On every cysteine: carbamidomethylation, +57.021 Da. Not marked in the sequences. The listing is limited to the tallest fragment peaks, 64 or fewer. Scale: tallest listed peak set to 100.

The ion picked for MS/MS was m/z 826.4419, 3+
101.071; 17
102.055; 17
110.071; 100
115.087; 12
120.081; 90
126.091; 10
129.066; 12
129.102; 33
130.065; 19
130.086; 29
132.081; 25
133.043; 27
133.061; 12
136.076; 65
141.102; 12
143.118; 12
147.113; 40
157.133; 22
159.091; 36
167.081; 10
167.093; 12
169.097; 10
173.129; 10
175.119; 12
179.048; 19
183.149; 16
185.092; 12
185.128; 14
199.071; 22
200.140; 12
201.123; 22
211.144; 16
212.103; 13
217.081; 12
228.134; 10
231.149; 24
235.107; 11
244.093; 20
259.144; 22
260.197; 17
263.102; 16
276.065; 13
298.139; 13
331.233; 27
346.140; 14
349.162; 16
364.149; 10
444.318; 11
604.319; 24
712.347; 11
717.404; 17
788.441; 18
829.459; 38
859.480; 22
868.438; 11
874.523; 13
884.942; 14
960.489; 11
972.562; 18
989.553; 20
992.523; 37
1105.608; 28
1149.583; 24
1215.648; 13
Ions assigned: 147.113 = y1, 260.197 = y2, 331.233 = y3, 444.318 = y4, 874.523 = y8, 989.553 = y9, 1149.583 = y10, 604.319 = b6, 717.404 = b7, 788.441 = b8, 859.480 = b9, 972.562 = b10, 1215.648 = b13, 129.102 = y1-H2O, 130.086 = y1-NH3, 115.087 = a2, 244.093 = int AGD, 349.162 = int PNH, 102.055 = imm. E, 110.071 = imm. H, 133.043 = imm. C(cam)
Top hit: AALPNHIAAIAGDLCDTESLIALK
Match probability: 0.99
Precursor mass error: +1.7 ppm | Bond coverage: 13 of 23 | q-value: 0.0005 | Source protein: NADH-ubiquinone oxidoreductase 75 kDa subunit, mitochondrial (Bma-nuo-5, A0A0K0JNQ8) | Stretches of unproven order: A1-H6, A11-D13, T17-L20

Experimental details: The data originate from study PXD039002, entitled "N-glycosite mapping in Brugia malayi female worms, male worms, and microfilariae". The sample is from Brugia malayi. The protease here was trypsin. Note that the data were acquired on Q Exactive with HCD fragmentation.